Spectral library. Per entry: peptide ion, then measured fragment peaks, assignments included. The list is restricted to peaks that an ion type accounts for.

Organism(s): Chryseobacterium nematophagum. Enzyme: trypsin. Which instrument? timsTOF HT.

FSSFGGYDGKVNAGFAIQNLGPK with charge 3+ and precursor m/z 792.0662
441.211|4% a4;
469.208|4% b4;
528.313|4% y5;
656.377|15% y6;
665.812|5% b13++;
694.319|2% b14++;
694.816|4% b14++ M+1;
728.296|2% b7-H2O;
759.347|2% b15-NH3++;
759.844|2% b15-NH3++ M+1;
769.461|13% y7;
786.060|16% parent-H2O+++;
794.846|2% b16-NH3++;
803.370|2% b16++;
840.500|8% y8;
953.490|19% y19++;
987.555|4% y9;
1044.589|3% y10;
1066.023|3% b21++;
1145.517|2% b11;
1534.693|8% b15;
1605.761|4% b16;
1628.877|16% y16;
1791.949|10% y17;
1848.964|17% y18;
1905.987|27% y19;
2053.061|17% y20;
2122.067|10% y21-H2O;
2140.085|27% y21;
2227.119|13% y22;
2374.185|100% parent
Match confidence: confident

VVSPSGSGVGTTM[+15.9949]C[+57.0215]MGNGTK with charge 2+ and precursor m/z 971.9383
476.251|3% y5;
527.283|3% b6;
596.306|3% b7-H2O;
614.312|5% b7;
653.329|4% b8-H2O;
671.340|3% b8;
708.802|3% y14++;
752.388|4% b9-H2O;
767.322|5% y7;
770.407|8% b9;
827.430|5% b10;
1015.403|5% y9;
1173.469|31% y11;
1639.692|5% y17-H2O;
1657.698|100% y17;
1744.737|86% y18
Match confidence: fairly confident

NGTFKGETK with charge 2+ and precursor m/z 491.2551
248.160|14% y2;
405.727|6% y7++;
425.234|6% y8-H2O++;
482.743|24% parent-NH3++;
544.308|6% y5-H2O;
562.320|47% y5;
587.303|5% b6-H2O;
691.382|8% y6-H2O;
709.390|30% y6;
716.348|11% b7-H2O;
810.435|28% y7;
835.397|12% b8;
849.443|11% y8-H2O;
867.461|100% y8
Match confidence: confident

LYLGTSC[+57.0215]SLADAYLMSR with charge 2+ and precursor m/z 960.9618
249.161|15% a2;
262.150|12% y2;
277.152|23% b2;
390.240|16% b3;
393.198|20% y3;
506.279|26% y4;
520.310|17% a5;
530.294|21% b5-H2O;
548.307|55% b5;
617.330|23% b6-H2O;
669.340|78% y5;
678.313|15% y12-H2O++;
740.377|24% y6;
757.349|13% y14-H2O++;
766.348|27% y14++;
777.360|9% b7-H2O;
795.376|19% b7;
813.885|19% y15-H2O++;
822.895|32% y15++;
855.402|70% y7;
904.426|25% y16++;
926.439|100% y8;
951.958|11% parent-H2O++;
977.481|10% b9-H2O;
1039.532|33% y9;
1048.515|11% b10-H2O;
1126.550|24% y10;
1286.584|38% y11;
1373.625|53% y12;
1474.646|17% y13;
1644.769|11% y15;
1789.852|12% y16-H2O
Match confidence: confident